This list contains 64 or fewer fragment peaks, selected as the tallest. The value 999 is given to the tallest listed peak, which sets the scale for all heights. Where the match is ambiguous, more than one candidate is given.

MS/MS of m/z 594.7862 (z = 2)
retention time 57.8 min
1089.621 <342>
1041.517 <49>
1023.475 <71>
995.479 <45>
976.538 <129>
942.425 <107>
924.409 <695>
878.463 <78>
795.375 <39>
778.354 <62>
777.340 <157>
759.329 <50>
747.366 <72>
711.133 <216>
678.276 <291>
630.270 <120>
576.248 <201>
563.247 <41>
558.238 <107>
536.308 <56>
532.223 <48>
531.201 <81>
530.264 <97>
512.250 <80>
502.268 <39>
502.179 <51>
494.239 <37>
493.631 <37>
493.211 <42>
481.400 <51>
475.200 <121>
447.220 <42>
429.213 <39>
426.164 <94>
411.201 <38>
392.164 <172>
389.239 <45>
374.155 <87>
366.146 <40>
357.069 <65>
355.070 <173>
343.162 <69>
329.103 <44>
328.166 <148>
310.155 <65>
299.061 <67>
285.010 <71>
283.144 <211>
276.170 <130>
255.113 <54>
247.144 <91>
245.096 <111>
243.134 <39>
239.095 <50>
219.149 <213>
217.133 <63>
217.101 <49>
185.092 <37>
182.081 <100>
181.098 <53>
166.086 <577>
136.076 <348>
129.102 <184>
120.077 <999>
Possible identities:
* FVFKGDDDVF, probability 90%
PTMs: none; Monoisotopic mass: 1187.5499 Da; Error: +6.7 ppm; Explained intensity: 25%; Bonds covered: 3 of 9; Observed mass: 1187.558 Da; Stretches of unproven order: F1-V2, F3-D8
Marked peaks:
166.086	y1
942.425	y8
247.144	b2
924.409	b8
1023.475	b9
512.250	b9++
777.340	y7-H2O
219.149	a2
995.479	a9
Probably mixed in: FYDVQFKEL (2+, m/z 594.80): y3 389.239, b3 426.164, y4 536.308, y7 878.463

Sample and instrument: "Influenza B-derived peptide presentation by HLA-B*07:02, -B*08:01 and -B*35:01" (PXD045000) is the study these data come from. Sample source (organism): Homo sapiens. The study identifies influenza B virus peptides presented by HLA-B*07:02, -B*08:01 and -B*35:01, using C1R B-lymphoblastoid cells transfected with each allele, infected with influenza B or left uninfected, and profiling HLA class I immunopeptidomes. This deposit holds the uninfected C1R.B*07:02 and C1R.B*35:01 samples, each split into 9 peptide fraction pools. Recorded for this sample: strain: C1R.B*35:01; material: B-lymphoblastoid cells; genotype: transfected with HLA-B*35:01; treatment: uninfected; extract: HLA class I peptides immunopurified with W6/32 antibody; fraction: pool 6. Keep in mind that nobody digested this sample with a protease before measuring it. MS used: Q Exactive.